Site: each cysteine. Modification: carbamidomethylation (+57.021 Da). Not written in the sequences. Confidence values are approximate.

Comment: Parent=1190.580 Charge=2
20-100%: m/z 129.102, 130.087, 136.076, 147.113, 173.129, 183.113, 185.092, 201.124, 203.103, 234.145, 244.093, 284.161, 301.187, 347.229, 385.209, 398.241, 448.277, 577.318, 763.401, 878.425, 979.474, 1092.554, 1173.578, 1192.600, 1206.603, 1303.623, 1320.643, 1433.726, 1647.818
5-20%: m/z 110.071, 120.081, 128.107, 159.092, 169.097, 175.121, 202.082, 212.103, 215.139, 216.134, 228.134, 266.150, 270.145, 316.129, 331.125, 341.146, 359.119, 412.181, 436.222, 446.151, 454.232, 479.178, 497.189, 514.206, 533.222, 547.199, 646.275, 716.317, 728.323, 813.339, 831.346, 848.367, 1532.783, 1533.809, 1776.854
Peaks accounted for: 129.102: y1-18; 130.087: y1-17; 147.113: y1; 159.092: imm. W; 173.129: a2; 183.113: b2-18; 185.092: internal-TT-18; 201.124: b2; 202.082: internal-SN; 203.103: internal-TT; 215.139: internal-LT; 216.134: y2-18; 228.134: internal-LN; 234.145: y2; 244.093: internal-NE; 284.161: b3-18; 316.129: internal-WE; 331.125: internal-SNE; 347.229: y3; 359.119: internal-NED; 385.209: b4-18; 446.151: internal-SNED; 448.277: y4; 577.318: y5; 763.401: y6; 848.367: b8; 878.425: y7; 979.474: y8; 1092.554: y9; 1206.603: y10; 1303.623: y11-17; 1320.643: y11; 1433.726: y12; 1532.783: y13; 1647.818: y14; 1776.854: y15
Matches:
1. VTTTSNEDVLNNLTDWETLSK | 99%
Mods: none | Formula: C101H162N26O40 | Backbone bonds with an ion: 16 of 20 | Measured neutral mass: 2379.145 Da | Order not fixed by the main ion series: V1-T2, T3-N6

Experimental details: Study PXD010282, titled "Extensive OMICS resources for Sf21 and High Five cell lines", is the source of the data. Species listed for the study: Spodoptera frugiperda and Trichoplusia ni. Conditions of this sample: strain: Sf21; material: cells; extract: tryptic peptides, high pH reversed-phase prefractionated; method: MaxQuant Andromeda peak list, HCD FTMS. Digestion protease: trypsin. Fragment peaks have been charge-reduced to 1+ wherever their charge could be determined.